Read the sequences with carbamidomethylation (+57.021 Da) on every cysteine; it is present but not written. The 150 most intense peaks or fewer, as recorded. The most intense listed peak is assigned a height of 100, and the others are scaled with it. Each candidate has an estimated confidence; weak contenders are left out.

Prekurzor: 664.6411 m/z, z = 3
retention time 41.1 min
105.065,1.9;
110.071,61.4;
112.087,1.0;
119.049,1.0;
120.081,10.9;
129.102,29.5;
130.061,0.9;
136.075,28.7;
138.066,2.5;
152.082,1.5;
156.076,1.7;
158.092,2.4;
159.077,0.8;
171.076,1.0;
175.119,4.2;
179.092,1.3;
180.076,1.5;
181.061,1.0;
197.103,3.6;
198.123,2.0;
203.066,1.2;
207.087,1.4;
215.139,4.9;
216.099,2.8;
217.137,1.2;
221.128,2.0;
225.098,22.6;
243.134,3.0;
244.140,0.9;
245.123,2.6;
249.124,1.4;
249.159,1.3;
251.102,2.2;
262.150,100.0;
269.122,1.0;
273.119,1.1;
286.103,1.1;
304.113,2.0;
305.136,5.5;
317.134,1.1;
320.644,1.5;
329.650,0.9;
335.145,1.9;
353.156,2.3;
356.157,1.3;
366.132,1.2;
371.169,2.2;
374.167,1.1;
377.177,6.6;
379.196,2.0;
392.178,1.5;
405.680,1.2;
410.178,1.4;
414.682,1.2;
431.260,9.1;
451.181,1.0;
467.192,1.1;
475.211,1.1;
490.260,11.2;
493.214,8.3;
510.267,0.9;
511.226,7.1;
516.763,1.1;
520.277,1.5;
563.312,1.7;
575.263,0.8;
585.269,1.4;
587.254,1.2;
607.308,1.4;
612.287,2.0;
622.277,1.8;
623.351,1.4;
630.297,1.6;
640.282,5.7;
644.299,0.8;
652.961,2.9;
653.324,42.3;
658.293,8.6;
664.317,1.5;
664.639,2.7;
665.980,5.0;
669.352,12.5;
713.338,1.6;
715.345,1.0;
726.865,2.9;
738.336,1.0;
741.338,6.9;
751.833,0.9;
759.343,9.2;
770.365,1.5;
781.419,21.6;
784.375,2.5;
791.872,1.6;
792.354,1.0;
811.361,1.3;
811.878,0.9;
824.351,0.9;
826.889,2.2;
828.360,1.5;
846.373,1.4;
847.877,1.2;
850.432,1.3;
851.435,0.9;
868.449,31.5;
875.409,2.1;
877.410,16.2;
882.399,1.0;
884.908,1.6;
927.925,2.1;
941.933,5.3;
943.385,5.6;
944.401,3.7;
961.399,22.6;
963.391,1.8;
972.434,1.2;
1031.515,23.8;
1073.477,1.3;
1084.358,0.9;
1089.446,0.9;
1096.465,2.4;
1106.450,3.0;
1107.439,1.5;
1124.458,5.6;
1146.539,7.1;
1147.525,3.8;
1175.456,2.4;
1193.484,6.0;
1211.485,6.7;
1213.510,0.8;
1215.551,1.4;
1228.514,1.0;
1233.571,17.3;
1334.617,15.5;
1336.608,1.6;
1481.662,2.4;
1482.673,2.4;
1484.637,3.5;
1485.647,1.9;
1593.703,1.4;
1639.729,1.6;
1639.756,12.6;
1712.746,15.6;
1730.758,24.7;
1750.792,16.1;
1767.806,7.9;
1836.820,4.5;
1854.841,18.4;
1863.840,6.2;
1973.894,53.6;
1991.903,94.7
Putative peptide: HSQGTFTSDYSKYLDSR, 0.99
Theoretical neutral mass: 1990.9021 Da
Annotation:
y1 +R: 175.119
y2 +S: 262.150
y3 +D: 377.177
y4 +L: 490.260
y5 +Y: 653.324
y6 +K: 781.419
y7 +S: 868.449
y8 +Y: 1031.515
y9 +D: 1146.539
y10 +S: 1233.571
y11 +T: 1334.617
y13^2+ +TF: 791.872
y14 +G: 1639.756
y15 +Q: 1767.806
y16 +S: 1854.841
y16^2+: 927.925
b2 +HS: 225.098
b3 +Q: 353.156
b4 +G: 410.178
b5 +T: 511.226
b6 +F: 658.293
b6^2+: 329.650
b7 +T: 759.343
b8 +S: 846.373
b9 +D: 961.399
b10 +Y: 1124.458
b11 +S: 1211.485
b13^2+ +KY: 751.833
b15 +LD: 1730.758
y1-17: 158.092
y2-18: 244.140
y2-17: 245.123
y7-18: 850.432
y10-18: 1215.551
y15-17: 1750.792
y15-18^2+: 875.409
y16-18: 1836.820
b2-18: 207.087
b3-18: 335.145
b5-18: 493.214
b6-18: 640.282
b6-18^2+: 320.644
b7-18^2+: 371.169
b8-18: 828.360
b8-18^2+: 414.682
b9-18: 943.385
b10-18: 1106.450
b10-17: 1107.439
b11-18: 1193.484
b13-18: 1484.637
b15-18: 1712.746
a2: 197.103
a6: 630.297
a10: 1096.465
prec^3+: 664.639
prec: 1991.903
internal GT: 159.077
internal SD: 203.066
internal SQ: 216.099
internal TF-28: 221.128
internal TF: 249.124
internal YS: 251.102
internal SQG: 273.119
internal TSD-18: 286.103
internal TSD: 304.113
internal SQGT: 374.167
internal YSK: 379.196
internal YLD: 392.178
internal FTSD: 451.181
internal KYLD: 520.277
imm. H: 110.071
imm. R-17: 112.087
imm. F: 120.081
imm. Y: 136.075
y7-18 iso1: 851.435
b13-18 iso1: 1485.647

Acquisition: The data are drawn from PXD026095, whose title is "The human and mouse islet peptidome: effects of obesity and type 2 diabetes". Species in the dataset: Homo sapiens and Mus musculus. No protease step here; the peptides were measured undigested. Instrument of acquisition: Q Exactive.